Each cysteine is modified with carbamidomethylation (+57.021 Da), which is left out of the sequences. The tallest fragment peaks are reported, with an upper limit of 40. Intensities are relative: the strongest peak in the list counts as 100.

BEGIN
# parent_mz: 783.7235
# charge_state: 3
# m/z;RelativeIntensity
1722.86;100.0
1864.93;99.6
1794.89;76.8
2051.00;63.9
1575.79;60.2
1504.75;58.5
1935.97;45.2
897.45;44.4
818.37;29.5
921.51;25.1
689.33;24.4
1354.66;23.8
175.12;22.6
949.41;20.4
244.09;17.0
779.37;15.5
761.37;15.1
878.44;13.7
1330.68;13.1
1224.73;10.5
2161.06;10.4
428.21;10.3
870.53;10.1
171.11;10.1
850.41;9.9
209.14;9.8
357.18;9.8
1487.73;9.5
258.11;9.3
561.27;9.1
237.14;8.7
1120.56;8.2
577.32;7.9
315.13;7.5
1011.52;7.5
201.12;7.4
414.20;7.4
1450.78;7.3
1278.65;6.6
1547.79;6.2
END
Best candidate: GLQDAAAFAPEEIDTSRPHPAR
Confidence in the match: 99%
PTMs: none | Mass error: -1.0 ppm | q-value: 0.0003 | Source protein: S-adenosyl methyltransferase (SRIMR7_05735, A0ABY3YVG7) | Taxon: Streptomyces rimosus | Observed mass: 2348.149 Da | Residues the ladder does not order: G1-L2, P10-E11, E12-D14, T15-R17, P18-A21
Peaks accounted for:
1722.86 y15
1864.93 y17
2051.00 y19
1575.79 y14
1504.75 y13
1935.97 y18
897.45 y16(2+)
921.51 y8
175.12 y1
244.09 int. QD
2161.06 y20-18
428.21 int. LQDA
171.11 b2
357.18 int. LQD
1487.73 y13-17
258.11 int. DAA
577.32 y5
315.13 int. QDA
414.20 b4
1278.65 y11

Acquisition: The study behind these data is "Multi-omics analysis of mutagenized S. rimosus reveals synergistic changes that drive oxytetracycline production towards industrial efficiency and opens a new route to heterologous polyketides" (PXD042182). The sample derives from Streptomyces rimosus subsp. rimosus. Experimental condition: material: cells. The sample was digested using trypsin. The spectra were recorded on Q Exactive HF. Charge deconvolution was applied to those fragments whose charge was readable.